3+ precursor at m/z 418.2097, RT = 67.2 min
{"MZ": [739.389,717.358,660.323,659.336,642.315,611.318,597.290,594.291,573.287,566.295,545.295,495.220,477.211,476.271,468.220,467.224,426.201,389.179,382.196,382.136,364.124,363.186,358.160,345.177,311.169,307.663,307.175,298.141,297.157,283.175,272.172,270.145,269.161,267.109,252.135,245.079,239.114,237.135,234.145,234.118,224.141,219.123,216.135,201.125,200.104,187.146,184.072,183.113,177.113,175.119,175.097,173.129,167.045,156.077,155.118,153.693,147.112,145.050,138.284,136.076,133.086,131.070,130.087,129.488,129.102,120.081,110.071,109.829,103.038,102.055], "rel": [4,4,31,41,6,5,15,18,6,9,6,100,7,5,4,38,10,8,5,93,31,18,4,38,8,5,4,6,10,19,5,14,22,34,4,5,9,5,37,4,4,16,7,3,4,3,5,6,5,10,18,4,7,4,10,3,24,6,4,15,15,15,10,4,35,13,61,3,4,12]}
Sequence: HEDLVNS(-h2o)IESK
Certainty: good
Other possibilities: -
Mods: dehydration on S7
Chemical formula: C53H85N15O20
Monoisotopic mass: 1251.6095 Da
Intensity explained: 68%
Assignments:
102.055 immonium E
110.071 immonium H
129.102 y1-H2O+
130.087 y1-NH3+
147.112 y1+
155.118 int. S(-h2o)I-CO
156.077 int. NS(-h2o)-CO
183.113 int. S(-h2o)I
184.072 int. NS(-h2o)
216.135 y2-H2O+
234.145 y2+
239.114 a2+
245.079 int. ED
267.109 b2+
297.157 int. NS(-h2o)I
345.177 y3-H2O+
358.160 int. EDL
363.186 y3+
364.124 b3-H2O+
382.136 b3+
389.179 b7++
426.201 int. NS(-h2o)IE
467.224 a4+
476.271 y4+
477.211 b4-H2O+
495.220 b4+
545.295 y5+
566.295 a5+
594.291 b5+
642.315 y6-NH3+
659.336 y6+

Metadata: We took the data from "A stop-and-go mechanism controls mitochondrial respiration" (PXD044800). Derived from Saccharomyces cerevisiae. Sample conditions: material: mitochondria. The proteins were cleaved with trypsin. Tandem mass spectra were obtained on Orbitrap Exploris 480.